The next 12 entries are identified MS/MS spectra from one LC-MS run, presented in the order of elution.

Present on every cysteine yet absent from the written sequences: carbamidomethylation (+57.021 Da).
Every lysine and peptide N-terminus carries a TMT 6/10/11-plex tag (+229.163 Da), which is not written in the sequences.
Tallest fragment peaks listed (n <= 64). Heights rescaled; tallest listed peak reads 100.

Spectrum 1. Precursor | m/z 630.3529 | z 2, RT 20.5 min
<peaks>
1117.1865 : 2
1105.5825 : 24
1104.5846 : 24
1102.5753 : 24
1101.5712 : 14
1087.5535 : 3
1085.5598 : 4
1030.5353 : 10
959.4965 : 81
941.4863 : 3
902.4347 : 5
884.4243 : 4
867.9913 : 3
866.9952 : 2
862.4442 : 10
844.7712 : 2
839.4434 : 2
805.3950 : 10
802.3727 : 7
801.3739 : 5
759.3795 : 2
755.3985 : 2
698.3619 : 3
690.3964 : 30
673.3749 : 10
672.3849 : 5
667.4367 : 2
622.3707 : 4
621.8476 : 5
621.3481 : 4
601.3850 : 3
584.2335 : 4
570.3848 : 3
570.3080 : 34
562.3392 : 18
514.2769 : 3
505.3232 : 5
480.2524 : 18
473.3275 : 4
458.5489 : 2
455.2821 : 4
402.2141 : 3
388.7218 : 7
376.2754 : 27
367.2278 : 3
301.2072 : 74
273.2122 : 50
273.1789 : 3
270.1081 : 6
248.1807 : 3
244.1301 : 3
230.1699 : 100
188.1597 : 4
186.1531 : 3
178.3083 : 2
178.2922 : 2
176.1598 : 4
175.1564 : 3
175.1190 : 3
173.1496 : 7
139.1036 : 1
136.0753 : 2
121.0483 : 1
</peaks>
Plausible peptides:
#1 APGDQGEK	99%
Chemical formula: C48[13C]8H92N12[15N]2O18
Precursor mass error: -0.8 ppm
Peak labels: whole tag (230.1699) | PGD internal (270.1081) | a1+ (273.2122) | b1+ (301.2072) | y1+ (376.2754) | b3+ (455.2821) | y7++ (480.2524) | y2+ (505.3232) | y3+ (562.3392) | b4+ (570.3080) | PGDQGE internal (584.2335) | prec-H2O++ (621.3481) | prec-NH3++ (621.8476) | y4-H2O+ (672.3849) | y4-NH3+ (673.3749) | y4+ (690.3964) | b5+ (698.3619) | y6+ (862.4442) | b7+ (884.4243) | y7-H2O+ (941.4863) | y7+ (959.4965)

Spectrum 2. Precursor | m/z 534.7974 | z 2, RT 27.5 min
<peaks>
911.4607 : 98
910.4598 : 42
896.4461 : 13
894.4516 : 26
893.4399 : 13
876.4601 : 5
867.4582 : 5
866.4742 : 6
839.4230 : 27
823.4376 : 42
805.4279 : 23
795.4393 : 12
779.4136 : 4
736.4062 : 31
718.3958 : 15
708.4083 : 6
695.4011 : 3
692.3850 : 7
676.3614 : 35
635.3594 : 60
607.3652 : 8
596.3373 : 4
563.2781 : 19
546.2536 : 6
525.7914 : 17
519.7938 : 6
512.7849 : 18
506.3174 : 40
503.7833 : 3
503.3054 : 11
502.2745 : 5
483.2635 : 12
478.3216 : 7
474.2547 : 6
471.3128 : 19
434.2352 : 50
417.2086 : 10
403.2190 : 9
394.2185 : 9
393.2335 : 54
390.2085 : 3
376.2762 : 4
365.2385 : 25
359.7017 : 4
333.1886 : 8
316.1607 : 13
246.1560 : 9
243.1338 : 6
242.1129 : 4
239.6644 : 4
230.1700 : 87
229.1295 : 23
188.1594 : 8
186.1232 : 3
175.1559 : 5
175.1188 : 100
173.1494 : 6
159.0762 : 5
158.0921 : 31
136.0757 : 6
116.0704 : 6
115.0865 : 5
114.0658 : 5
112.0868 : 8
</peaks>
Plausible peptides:
#1 YIETSAR	99%
Chemical formula: C44[13C]4H78N11[15N]O15
Precursor mass error: -1.1 ppm
Peak labels: R-NH3 immonium (112.0868) | Y immonium (136.0757) | y1-NH3+ (158.0921) | SA internal (159.0762) | y1+ (175.1188) | y2-NH3+ (229.1295) | whole tag (230.1700) | IE internal (243.1338) | y2+ (246.1560) | y3-NH3+ (316.1607) | y3+ (333.1886) | a1+ (365.2385) | b1+ (393.2335) | y4-NH3+ (417.2086) | y4+ (434.2352) | a2+ (478.3216) | b2+ (506.3174) | prec-H2O++ (525.7914) | y5-NH3+ (546.2536) | y5+ (563.2781) | a3+ (607.3652) | b3+ (635.3594) | y6+ (676.3614) | a4+ (708.4083) | b4-H2O+ (718.3958) | b4+ (736.4062) | a5+ (795.4393) | b5-H2O+ (805.4279) | b5+ (823.4376) | b6-H2O+ (876.4601)

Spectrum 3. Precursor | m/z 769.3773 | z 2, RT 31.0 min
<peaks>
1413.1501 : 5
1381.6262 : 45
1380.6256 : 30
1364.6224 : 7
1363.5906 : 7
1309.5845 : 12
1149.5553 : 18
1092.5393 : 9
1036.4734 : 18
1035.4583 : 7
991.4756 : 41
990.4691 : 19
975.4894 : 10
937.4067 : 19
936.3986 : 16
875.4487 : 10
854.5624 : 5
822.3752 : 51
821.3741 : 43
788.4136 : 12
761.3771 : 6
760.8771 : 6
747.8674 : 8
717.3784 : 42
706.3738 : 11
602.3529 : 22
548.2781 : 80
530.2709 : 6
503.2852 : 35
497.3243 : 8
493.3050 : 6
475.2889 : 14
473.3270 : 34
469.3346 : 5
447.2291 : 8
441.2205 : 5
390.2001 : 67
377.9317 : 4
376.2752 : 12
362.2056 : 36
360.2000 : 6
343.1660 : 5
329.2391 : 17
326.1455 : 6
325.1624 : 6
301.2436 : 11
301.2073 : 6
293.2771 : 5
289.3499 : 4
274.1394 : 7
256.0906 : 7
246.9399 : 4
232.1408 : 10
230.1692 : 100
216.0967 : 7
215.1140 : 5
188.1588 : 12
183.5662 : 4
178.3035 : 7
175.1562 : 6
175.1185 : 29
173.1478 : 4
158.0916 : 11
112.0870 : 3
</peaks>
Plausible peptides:
#1 CLVDASDTSQGR	99%
Chemical formula: C58[13C]4H105N18[15N]O24S
Precursor mass error: -0.3 ppm
Peak labels: R-NH3 immonium (112.0870) | y1-NH3+ (158.0916) | y1+ (175.1185) | y2-NH3+ (215.1140) | SQ internal (216.0967) | whole tag (230.1692) | y2+ (232.1408) | y3+ (360.2000) | a1+ (362.2056) | b1+ (390.2001) | y4+ (447.2291) | a2+ (475.2889) | b2+ (503.2852) | y5-H2O+ (530.2709) | y5+ (548.2781) | b3+ (602.3529) | b4+ (717.3784) | b5+ (788.4136) | y8+ (821.3741) | b6+ (875.4487) | y9+ (936.3986) | b7+ (990.4691)

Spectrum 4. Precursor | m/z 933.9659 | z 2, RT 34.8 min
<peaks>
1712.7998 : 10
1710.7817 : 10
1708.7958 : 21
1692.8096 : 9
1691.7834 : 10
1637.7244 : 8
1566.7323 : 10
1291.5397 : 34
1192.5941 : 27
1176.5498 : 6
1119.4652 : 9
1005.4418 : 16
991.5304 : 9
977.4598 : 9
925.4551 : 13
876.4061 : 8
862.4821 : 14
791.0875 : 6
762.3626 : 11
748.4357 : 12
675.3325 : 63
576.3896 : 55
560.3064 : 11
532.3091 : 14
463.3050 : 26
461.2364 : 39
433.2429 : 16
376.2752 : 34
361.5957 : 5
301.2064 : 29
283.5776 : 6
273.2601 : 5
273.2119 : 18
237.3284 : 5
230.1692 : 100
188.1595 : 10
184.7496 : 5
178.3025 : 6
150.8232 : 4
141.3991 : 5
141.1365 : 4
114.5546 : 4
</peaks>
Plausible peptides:
#1 ACVDSNENGDLSK	99%
Chemical formula: C70[13C]8H129N19[15N]2O29S
Precursor mass error: -1.2 ppm
Peak labels: whole tag (230.1692) | a1+ (273.2119) | b1+ (301.2064) | y1+ (376.2752) | a2+ (433.2429) | b2+ (461.2364) | y2+ (463.3050) | a3+ (532.3091) | b3+ (560.3064) | y3+ (576.3896) | b4+ (675.3325) | y5+ (748.4357) | b5+ (762.3626) | y6+ (862.4821) | b6+ (876.4061) | prec-NH3++ (925.4551) | a7+ (977.4598) | y7+ (991.5304) | b7+ (1005.4418) | y9+ (1192.5941) | b10+ (1291.5397) | y12+ (1566.7323)

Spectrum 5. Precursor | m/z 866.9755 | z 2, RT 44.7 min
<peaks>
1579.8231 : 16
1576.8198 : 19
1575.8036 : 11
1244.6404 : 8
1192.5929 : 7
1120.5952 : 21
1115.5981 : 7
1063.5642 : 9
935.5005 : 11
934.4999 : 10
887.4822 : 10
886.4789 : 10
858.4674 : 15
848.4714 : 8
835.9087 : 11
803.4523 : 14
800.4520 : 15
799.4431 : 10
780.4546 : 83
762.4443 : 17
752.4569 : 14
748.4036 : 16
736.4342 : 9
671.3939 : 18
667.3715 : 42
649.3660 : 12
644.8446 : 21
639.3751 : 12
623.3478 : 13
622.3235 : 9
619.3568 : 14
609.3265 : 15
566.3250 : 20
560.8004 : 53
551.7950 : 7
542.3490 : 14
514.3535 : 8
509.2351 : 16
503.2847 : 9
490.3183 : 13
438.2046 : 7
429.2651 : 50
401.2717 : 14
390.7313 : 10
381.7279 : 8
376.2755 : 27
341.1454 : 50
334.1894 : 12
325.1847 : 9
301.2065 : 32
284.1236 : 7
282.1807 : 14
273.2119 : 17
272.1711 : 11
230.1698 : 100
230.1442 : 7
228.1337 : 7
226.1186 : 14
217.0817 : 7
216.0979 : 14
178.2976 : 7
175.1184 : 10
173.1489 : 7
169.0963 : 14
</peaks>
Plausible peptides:
#1 AQLEQSVEENK	99%
Chemical formula: C68[13C]8H127N17[15N]2O26
Precursor mass error: -2.6 ppm
Peak labels: whole tag (230.1698) | a1+ (273.2119) | b1+ (301.2065) | y1+ (376.2755) | a2+ (401.2717) | b2+ (429.2651) | y2+ (490.3183) | a3+ (514.3535) | b3+ (542.3490) | y3+ (619.3568) | b4+ (671.3939) | y4+ (748.4036) | b5+ (799.4431) | prec-NH3++ (858.4674) | b6+ (886.4789) | b6+ isotope (887.4822) | y6+ (934.4999) | y6+ isotope (935.5005)

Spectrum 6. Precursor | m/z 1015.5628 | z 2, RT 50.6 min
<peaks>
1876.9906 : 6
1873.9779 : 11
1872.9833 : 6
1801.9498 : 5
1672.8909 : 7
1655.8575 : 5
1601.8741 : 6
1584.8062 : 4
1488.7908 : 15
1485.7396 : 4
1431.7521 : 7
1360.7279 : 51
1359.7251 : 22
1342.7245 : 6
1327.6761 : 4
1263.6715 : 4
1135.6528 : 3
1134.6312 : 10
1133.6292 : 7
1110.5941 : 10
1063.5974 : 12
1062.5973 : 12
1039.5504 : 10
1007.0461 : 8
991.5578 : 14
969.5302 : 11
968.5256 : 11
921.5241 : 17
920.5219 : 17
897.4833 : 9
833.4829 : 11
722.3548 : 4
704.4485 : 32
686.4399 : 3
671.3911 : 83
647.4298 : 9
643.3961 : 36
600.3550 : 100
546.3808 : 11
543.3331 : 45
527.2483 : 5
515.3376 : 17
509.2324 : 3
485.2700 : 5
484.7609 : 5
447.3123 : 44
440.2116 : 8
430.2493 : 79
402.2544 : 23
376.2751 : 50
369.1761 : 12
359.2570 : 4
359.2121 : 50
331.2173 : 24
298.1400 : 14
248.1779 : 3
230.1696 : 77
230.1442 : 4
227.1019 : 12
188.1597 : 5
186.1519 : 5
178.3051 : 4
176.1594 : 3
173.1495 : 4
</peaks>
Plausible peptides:
#1 EALGAPEAAASEGTVAK	99%
Chemical formula: C82[13C]8H150N20[15N]2O30
Precursor mass error: +0.6 ppm
Source protein: Small subunit processome component 20 homolog (Utp20, Q5XG71)
Peak labels: PE internal (227.1019) | whole tag (230.1696) | APE internal (298.1400) | a1+ (331.2173) | b1+ (359.2121) | APEA internal (369.1761) | y1+ (376.2751) | a2+ (402.2544) | b2+ (430.2493) | PEAAA internal (440.2116) | y2+ (447.3123) | a3+ (515.3376) | PEAAAS internal (527.2483) | b3+ (543.3331) | y3+ (546.3808) | b4+ (600.3550) | a5+ (643.3961) | y4+ (647.4298) | b5+ (671.3911) | y5-H2O+ (686.4399) | y5+ (704.4485) | b7+ (897.4833) | y7+ (920.5219) | y7+ isotope (921.5241) | b8+ (968.5256) | b8+ isotope (969.5302) | y8+ (991.5578) | prec-NH3++ (1007.0461) | b9+ (1039.5504) | y9+ (1062.5973) | y9+ isotope (1063.5974) | b10+ (1110.5941) | y10+ (1133.6292) | y12+ (1359.7251)

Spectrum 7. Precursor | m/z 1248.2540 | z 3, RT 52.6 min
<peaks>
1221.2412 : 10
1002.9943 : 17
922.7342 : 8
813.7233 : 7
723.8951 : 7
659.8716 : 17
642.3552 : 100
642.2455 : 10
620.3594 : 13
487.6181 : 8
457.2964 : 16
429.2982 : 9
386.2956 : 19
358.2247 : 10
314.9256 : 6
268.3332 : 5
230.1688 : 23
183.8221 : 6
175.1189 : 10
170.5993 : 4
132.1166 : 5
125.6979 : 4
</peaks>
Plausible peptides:
#1 AGVYPEKDQAENEDGAQENTFSM[+15.9949]DPQLER	90%
Chemical formula: C152[13C]8H246N40[15N]2O59S
Precursor mass error: -1.8 ppm
Peak labels: y1+ (175.1189) | whole tag (230.1688) | b2+ (358.2247) | a3+ (429.2982) | b3+ (457.2964) | b4+ (620.3594) | y5+ (642.3552) | b8++ (659.8716) | b9++ (723.8951) | b14++ (1002.9943)

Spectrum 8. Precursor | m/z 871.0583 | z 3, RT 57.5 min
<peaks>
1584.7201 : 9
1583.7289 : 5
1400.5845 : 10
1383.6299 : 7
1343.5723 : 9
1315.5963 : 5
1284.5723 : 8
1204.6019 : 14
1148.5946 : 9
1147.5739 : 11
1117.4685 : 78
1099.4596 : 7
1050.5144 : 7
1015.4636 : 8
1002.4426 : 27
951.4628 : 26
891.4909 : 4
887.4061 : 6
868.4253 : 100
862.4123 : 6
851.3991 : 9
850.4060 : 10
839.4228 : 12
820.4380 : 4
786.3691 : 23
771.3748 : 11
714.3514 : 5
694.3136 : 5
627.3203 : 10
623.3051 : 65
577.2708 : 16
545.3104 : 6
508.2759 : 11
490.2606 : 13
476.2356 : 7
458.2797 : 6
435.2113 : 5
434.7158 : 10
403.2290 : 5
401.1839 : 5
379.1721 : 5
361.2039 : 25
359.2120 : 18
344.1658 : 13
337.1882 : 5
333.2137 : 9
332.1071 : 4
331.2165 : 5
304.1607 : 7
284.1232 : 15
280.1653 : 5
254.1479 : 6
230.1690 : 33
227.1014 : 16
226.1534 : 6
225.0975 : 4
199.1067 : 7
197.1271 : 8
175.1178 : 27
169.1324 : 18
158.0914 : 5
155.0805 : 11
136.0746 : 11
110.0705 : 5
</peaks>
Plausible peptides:
#1 MFDYTDDPEGPVM[+15.9949]PGSHSVER	99%
Chemical formula: C109[13C]4H168N27[15N]O39S2
Precursor mass error: -1.5 ppm
Peak labels: H immonium (110.0705) | Y immonium (136.0746) | GP internal (155.0805) | y1-NH3+ (158.0914) | PV-CO internal (169.1324) | y1+ (175.1178) | PV internal (197.1271) | PE-CO internal (199.1067) | SH internal (225.0975) | PE internal (227.1014) | whole tag (230.1690) | GPV internal (254.1479) | PEG internal (284.1232) | y2+ (304.1607) | TDD internal (332.1071) | a1+ (333.2137) | PVM[+15.9949] internal (344.1658) | PGSH internal (379.1721) | GPVM[+15.9949] internal (401.1839) | y3+ (403.2290) | y8++ (434.7158) | y4+ (490.2606) | b2+ (508.2759) | b3+ (623.3051) | y5+ (627.3203) | y6+ (714.3514) | y7+ (771.3748) | b4+ (786.3691) | y8-NH3+ (851.3991) | y8+ (868.4253) | y9-CH4SO+ (951.4628) | b6+ (1002.4426) | y9+ (1015.4636) | b7-H2O+ (1099.4596) | b7+ (1117.4685) | y12-CH4SO+ (1204.6019) | b9+ (1343.5723) | b10+ (1400.5845)

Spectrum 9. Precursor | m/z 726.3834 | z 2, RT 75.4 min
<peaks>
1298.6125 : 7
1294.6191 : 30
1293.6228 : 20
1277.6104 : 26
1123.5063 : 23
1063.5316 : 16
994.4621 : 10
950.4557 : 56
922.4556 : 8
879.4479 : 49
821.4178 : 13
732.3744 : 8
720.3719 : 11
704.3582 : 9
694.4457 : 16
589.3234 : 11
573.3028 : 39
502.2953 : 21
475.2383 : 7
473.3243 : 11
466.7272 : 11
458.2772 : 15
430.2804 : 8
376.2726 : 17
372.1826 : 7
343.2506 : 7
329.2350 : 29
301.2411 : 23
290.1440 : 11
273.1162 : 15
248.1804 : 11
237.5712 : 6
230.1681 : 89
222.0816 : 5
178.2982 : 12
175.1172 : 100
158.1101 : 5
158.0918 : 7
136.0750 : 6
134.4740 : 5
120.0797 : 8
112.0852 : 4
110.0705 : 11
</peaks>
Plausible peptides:
#1 VEDFTELVDR	99%
Chemical formula: C61[13C]4H103N14[15N]O22
Precursor mass error: +1.1 ppm
Source protein: Glycine dehydrogenase (decarboxylating), mitochondrial (Gldc, Q91W43)
Peak labels: R-NH3 immonium (112.0852) | F immonium (120.0797) | y1-NH3+ (158.0918) | y1+ (175.1172) | whole tag (230.1681) | y2-NH3+ (273.1162) | y2+ (290.1440) | a1+ (301.2411) | b1+ (329.2350) | y3-NH3+ (372.1826) | a2+ (430.2804) | b2+ (458.2772) | y4+ (502.2953) | b3+ (573.3028) | b4+ (720.3719) | y6+ (732.3744) | b5+ (821.4178) | y7+ (879.4479) | b6+ (950.4557) | y8+ (994.4621) | b7+ (1063.5316) | y9+ (1123.5063)

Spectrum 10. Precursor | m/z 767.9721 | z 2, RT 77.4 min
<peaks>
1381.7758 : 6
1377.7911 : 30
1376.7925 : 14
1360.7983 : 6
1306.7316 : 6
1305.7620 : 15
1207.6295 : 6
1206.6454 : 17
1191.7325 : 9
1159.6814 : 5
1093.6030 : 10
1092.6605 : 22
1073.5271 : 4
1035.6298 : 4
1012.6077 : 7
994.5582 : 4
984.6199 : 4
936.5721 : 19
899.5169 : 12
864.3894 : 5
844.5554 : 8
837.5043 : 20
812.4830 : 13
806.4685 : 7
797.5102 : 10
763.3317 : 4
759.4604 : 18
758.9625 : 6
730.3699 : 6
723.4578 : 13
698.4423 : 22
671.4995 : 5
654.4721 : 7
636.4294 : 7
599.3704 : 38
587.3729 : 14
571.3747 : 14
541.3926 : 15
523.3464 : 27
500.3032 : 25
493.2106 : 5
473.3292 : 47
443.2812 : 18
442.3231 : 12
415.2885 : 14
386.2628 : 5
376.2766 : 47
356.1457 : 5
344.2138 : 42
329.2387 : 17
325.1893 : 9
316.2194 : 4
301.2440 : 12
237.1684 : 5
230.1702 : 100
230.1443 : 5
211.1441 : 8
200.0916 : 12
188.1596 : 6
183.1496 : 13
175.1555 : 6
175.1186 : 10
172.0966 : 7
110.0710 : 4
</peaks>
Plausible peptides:
#1 NVGVVNSLFK	99%
Chemical formula: C65[13C]8H121N15[15N]2O18
Precursor mass error: +0.8 ppm
Source protein: Conserved oligomeric Golgi complex subunit 5 (Cog5, Q8C0L8)
Peak labels: whole tag (230.1702) | a1+ (316.2194) | b1+ (344.2138) | y1+ (376.2766) | a2+ (415.2885) | b2+ (443.2812) | b3+ (500.3032) | y2+ (523.3464) | a4+ (571.3747) | b4+ (599.3704) | y3+ (636.4294) | b5+ (698.4423) | y4+ (723.4578) | prec-H2O++ (758.9625) | prec-NH3++ (759.4604) | b6+ (812.4830) | y5+ (837.5043) | b7+ (899.5169) | y6+ (936.5721) | b8+ (1012.6077) | y8+ (1092.6605) | b9+ (1159.6814) | y9+ (1191.7325)

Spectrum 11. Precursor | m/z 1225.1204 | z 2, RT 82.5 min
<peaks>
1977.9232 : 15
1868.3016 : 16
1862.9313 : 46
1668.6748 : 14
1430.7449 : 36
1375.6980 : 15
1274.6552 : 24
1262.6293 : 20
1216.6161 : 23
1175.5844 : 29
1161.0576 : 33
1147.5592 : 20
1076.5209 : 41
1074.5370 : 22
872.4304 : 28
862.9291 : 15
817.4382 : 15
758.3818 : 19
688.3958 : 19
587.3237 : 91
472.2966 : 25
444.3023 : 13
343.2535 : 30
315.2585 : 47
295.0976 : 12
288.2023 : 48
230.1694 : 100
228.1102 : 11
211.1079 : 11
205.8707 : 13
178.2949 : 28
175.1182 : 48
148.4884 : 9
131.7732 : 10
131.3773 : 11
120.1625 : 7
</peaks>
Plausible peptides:
#1 IEDGNNFGVSIQEETVAELR	99%
Chemical formula: C102[13C]4H170N27[15N]O38
Precursor mass error: -3.0 ppm
Source protein: Proteasome activator complex subunit 3 (PSME3, P61289)
Peak labels: y1+ (175.1182) | whole tag (230.1694) | y2+ (288.2023) | a1+ (315.2585) | b1+ (343.2535) | a2+ (444.3023) | b2+ (472.2966) | b3+ (587.3237) | y6+ (688.3958) | b5+ (758.3818) | y7+ (817.4382) | b6+ (872.4304) | y9+ (1074.5370) | b8+ (1076.5209) | b9+ (1175.5844) | prec-NH3++ (1216.6161) | b10+ (1262.6293) | y11+ (1274.6552) | b11+ (1375.6980) | y13+ (1430.7449) | y18+ (1977.9232)

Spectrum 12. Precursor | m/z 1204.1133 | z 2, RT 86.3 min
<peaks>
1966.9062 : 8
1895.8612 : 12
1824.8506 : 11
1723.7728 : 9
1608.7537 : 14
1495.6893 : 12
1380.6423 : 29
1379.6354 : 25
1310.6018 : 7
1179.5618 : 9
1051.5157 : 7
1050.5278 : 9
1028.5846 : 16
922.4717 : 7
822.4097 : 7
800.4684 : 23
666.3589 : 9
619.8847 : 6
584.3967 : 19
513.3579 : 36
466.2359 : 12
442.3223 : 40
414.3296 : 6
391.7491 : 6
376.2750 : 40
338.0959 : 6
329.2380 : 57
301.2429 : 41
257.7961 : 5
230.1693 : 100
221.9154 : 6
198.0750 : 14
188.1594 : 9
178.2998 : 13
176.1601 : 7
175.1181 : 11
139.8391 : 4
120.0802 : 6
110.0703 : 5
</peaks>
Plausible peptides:
#1 VLAATDLDAEEEVVAGEFGSR	99%
Chemical formula: C101[13C]4H168N25[15N]O38
Precursor mass error: +0.1 ppm
Peak labels: F immonium (120.0802) | y1+ (175.1181) | whole tag (230.1693) | a1+ (301.2429) | b1+ (329.2380) | a2+ (414.3296) | b2+ (442.3223) | y4+ (466.2359) | b3+ (513.3579) | b4+ (584.3967) | b6+ (800.4684) | y8+ (822.4097) | b8+ (1028.5846) | y10+ (1050.5278) | y11+ (1179.5618) | y13+ (1379.6354) | y13+ isotope (1380.6423)

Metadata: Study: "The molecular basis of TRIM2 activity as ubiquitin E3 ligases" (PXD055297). Organisms in this study: Homo sapiens and Mus musculus. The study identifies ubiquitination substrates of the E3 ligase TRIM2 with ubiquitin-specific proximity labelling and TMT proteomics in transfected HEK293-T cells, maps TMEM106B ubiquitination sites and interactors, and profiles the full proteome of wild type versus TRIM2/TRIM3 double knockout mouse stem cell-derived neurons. Sample conditions: method: TMT isobaric labelling, high pH reversed-phase fractionation, nanoLC-MS/MS DDA; fraction: fraction 7. Protease used: trypsin. Ion dissociation was performed by HCD.